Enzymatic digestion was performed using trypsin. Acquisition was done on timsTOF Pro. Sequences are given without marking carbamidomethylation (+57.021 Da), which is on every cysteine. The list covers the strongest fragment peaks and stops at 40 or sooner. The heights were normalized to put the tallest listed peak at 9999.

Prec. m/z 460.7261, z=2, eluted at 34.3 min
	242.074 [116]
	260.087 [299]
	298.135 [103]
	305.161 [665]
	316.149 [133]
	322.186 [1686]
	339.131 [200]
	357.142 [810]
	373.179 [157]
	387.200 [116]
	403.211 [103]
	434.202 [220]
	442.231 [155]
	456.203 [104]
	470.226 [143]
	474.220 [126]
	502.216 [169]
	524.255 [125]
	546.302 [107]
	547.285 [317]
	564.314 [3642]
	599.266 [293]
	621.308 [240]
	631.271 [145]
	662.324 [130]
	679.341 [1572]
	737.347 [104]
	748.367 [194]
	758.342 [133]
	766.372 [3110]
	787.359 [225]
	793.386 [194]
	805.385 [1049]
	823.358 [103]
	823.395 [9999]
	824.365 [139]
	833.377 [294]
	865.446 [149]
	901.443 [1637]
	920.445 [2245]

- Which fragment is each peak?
  y2 (322.19); y4 (564.31); y5 (679.34); y6 (766.37); y7 (823.40); b4 (357.14); b5 (470.23); b6 (599.27); y2-NH3 (305.16); y3-NH3 (434.20); y4-H2O (546.30); y4-NH3 (547.29); y6-H2O (748.37); y7-H2O (805.39); b4-H2O (339.13); a5 (442.23); p (920.45); internal-GSD (260.09); internal-SDL (316.15)

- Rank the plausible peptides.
  1. PGSDLEFR [near certain, 99%]

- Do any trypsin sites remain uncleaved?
  No site was missed.

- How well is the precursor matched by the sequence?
  Theoretical m/z = 460.7272, thus error = -2.5 ppm.